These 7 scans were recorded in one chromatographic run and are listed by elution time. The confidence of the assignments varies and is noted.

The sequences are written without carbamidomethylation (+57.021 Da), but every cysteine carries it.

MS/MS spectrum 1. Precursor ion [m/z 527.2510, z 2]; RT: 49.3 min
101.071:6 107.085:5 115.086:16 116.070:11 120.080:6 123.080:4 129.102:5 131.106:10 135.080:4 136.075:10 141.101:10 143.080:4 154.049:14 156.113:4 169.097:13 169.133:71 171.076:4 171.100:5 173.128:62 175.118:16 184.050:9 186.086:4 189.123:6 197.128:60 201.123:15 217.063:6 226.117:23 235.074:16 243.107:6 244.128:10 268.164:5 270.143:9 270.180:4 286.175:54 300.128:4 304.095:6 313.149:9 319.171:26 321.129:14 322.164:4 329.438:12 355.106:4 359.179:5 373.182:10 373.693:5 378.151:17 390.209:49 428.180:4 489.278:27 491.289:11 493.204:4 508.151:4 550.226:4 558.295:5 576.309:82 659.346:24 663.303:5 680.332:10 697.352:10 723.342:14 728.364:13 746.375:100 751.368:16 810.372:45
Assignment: [Carbamyl]-SISM[Oxidation]SVAGSR (probable)
Formula: C40H72N14O17S
Peak assignments: 746.38 [y8-CH4SO] | 576.31 [y6] | 390.21 [y4] | 810.37 [y8] | 489.28 [y5] | 319.17 [y3] | 659.35 [y7-CH4SO] | 226.12 [b2-H2O] | 175.12 [y1] | 723.34 [y7] | 244.13 [b2] | 373.18 [y4-NH3] | 313.15 [b3-H2O] | 558.30 [y6-H2O]

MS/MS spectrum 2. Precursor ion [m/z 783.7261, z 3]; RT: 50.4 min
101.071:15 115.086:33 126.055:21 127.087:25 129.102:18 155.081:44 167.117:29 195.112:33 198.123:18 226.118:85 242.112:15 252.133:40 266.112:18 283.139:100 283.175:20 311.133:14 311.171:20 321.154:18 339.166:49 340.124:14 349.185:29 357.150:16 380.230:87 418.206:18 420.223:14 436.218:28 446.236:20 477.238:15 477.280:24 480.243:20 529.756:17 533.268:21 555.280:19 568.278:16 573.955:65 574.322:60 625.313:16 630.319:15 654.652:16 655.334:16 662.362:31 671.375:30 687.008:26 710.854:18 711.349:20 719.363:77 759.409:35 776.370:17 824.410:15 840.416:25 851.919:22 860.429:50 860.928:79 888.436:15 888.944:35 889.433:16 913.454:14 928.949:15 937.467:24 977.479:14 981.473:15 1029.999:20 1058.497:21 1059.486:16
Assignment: no peptide assigned

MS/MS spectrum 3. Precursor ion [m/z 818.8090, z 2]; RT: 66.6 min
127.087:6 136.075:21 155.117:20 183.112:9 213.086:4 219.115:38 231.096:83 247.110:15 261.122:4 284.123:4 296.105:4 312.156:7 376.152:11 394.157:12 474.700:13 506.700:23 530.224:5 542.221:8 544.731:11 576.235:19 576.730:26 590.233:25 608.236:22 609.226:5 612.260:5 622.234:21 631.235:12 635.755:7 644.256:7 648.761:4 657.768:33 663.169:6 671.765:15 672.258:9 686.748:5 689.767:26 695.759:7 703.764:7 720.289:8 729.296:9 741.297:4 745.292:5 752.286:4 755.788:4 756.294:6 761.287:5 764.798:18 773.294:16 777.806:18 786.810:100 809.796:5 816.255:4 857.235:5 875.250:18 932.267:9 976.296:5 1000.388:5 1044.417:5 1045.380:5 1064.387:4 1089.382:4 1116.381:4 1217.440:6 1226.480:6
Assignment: M[Oxidation]VETALTPDACYPD with a calcium ion in place of two protons (+37.947 Da) (unlocalised) (probable)
Peak assignments: 786.81 [precursor-CH4SO^2] | 231.10 [y2] | 219.12 [a2] | 136.08 [Imm-Y] | 875.25 [y7] | 247.11 [b2] | 394.16 [y3] | 376.15 [b3] | 183.11 [b2-CH4SO] | 312.16 [b3-CH4SO] | 857.24 [y7-H2O] | 976.30 [y8] | 809.80 [precursor-H2O^2] | 530.22 [b5-H2O] | 1089.38 [y9] | 213.09 [y2-H2O]

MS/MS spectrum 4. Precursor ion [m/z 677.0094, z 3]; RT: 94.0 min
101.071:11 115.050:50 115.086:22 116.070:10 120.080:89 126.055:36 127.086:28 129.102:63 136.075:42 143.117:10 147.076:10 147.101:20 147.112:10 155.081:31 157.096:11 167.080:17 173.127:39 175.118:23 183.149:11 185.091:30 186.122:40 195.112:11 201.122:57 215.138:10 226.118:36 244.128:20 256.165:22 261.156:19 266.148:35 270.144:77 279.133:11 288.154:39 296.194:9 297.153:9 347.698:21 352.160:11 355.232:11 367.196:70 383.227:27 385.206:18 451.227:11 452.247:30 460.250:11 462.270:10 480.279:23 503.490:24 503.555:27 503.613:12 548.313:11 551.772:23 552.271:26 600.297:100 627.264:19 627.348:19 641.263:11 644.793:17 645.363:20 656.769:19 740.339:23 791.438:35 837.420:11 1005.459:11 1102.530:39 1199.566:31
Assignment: [Carbamyl]-AAPSVTLFPPSSEELQANK (unlikely)
Peak assignments: 600.30 [y11^2] | 120.08 [Imm-F] | 270.14 [int. SVT-H2O] | 129.10 [y1-H2O] | 115.05 [b1] | 288.15 [int. SVT] | 1102.53 [y10] | 552.27 [b6-H2O] | 551.77 [y10^2] | 244.13 [y2-NH3] | 645.36 [int. PSVTLF] | 261.16 [y2] | 627.26 [int. PPSSEE] | 385.21 [int. PSVT] | 101.07 [Imm-Q] | 352.16 [b4-H2O] | 451.23 [b5-H2O] | 460.25 [y4] | 147.11 [y1]

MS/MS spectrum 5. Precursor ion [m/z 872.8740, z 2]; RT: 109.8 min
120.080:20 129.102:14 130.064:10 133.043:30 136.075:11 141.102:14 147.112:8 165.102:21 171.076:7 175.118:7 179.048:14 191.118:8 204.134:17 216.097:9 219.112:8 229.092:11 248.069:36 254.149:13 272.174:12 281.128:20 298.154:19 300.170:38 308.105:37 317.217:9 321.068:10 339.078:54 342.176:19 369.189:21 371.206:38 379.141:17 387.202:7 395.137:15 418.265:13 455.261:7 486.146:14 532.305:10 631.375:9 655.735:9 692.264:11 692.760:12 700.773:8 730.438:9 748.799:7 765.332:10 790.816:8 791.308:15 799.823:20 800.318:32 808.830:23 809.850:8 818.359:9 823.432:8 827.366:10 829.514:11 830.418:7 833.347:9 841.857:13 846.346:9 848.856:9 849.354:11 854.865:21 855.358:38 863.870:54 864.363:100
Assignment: QSSGENCDVVVNTLGK and a calcium ion in place of two protons (+37.947 Da), position not fixed by the fragments (likely)
Peak assignments: 864.36 [precursor-NH3^2] | 863.87 [precursor-H2O^2] | 133.04 [Imm-C(cam)] | 204.13 [y2] | 129.10 [y1-H2O] | 418.27 [y4] | 829.51 [y8] | 532.31 [y5] | 765.33 [y14^2] | 317.22 [y3] | 730.44 [y7] | 216.10 [b2] | 631.38 [y6] | 147.11 [y1]

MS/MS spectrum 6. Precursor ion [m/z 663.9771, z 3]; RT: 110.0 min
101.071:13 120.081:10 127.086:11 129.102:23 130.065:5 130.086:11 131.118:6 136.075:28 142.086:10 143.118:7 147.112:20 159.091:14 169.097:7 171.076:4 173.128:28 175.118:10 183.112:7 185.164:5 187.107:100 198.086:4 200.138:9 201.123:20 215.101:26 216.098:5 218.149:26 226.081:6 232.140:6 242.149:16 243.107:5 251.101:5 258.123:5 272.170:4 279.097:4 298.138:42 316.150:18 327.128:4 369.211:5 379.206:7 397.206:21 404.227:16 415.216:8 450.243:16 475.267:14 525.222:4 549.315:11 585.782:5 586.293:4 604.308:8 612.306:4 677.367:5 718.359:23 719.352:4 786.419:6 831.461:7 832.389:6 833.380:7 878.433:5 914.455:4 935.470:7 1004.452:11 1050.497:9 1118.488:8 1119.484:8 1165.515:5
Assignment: DVTVLQNTDGNNNEAWAK picked at isotope +1 (unlikely); alternatively DVTVLQNTDGNN[Deamidated]NEAWAK (unlikely); alternatively DVTVLQN[Deamidated]TDGNNNEAWAK (unlikely); alternatively DVTVLQNTDGN[Deamidated]NNEAWAK (unlikely)
Peak assignments (first sequence): 187.11 [a2] | 298.14 [b3-H2O] | 215.10 [b2] | 218.15 [y2] | 718.36 [y6] | 129.10 [y1-H2O] | 397.21 [b4-H2O] | 201.12 [y2-NH3] | 147.11 [y1] | 316.15 [b3] | 242.15 [int. LQ] | 404.23 [y3] | 159.09 [Imm-W] | 475.27 [y4] | 101.07 [Imm-Q] | 130.09 [y1-NH3] | 200.14 [y2-H2O] | 415.22 [b4] | 1119.48 [y10 isotope] | 1118.49 [y10] | 604.31 [y5] | 832.39 [y7] | 243.11 [int. QN] | 258.12 [int. AW] | 216.10 [int. NT] | 198.09 [int. NT-H2O] | 586.29 [y5-H2O]

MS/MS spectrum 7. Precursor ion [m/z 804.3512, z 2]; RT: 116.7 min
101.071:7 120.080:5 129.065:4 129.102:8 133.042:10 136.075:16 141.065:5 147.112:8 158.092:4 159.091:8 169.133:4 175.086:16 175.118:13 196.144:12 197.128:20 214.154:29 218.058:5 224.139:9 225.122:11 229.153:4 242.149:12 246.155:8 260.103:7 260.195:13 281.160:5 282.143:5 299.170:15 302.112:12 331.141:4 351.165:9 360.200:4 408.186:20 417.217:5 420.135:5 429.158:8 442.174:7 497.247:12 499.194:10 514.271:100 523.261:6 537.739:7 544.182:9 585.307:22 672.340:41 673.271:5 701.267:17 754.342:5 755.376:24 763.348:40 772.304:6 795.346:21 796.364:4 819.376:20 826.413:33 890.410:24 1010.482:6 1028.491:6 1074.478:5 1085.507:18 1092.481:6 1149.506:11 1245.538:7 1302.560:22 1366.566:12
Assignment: QLGCGW[Oxidation]AM[Oxidation]SAPGNAR (probable)
Formula: C65H102N22O22S2
Peak assignments: 514.27 [y5] | 672.34 [y7] | 826.41 [y9-CH4SO] | 214.15 [a2] | 755.38 [y8-CH4SO] | 890.41 [y9] | 1302.56 [y13-CH4SO] | 585.31 [y6] | 795.35 [precursor-H2O^2] | 819.38 [y8] | 1085.51 [y11-CH4SO] | 701.27 [b6-NH3] | 299.17 [b3] | 175.12 [y1] | 497.25 [y5-NH3] | 1366.57 [y13] | 242.15 [b2] | 1149.51 [y11] | 225.12 [b2-NH3] | 133.04 [Imm-C(cam)] | 499.19 [b5-NH3] | 224.14 [b2-H2O] | 246.16 [y2] | 159.09 [Imm-W] | 537.74 [y10-H2O^2] | 442.17 [b4-NH3] | 1245.54 [y12-CH4SO] | 260.10 [int. GW[Oxidation]] | 101.07 [a1] | 1028.49 [y10-CH4SO] | 772.30 [b7-NH3] | 1092.48 [y10] | 417.22 [y4] | 282.14 [b3-NH3] | 420.14 [int. CGW[Oxidation]] | 281.16 [b3-H2O] | 1074.48 [y10-H2O] | 218.06 [int. GC] | 158.09 [y1-NH3] | 360.20 [y3] | 331.14 [int. LGC]

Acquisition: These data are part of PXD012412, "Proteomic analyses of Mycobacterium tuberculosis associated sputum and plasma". The study's record names Mycobacterium tuberculosis and Homo sapiens. Conditions of this sample: extract: FASP tryptic digest. Peptides were produced with trypsin as the protease. MS instrument: Q Exactive | fragmentation: HCD.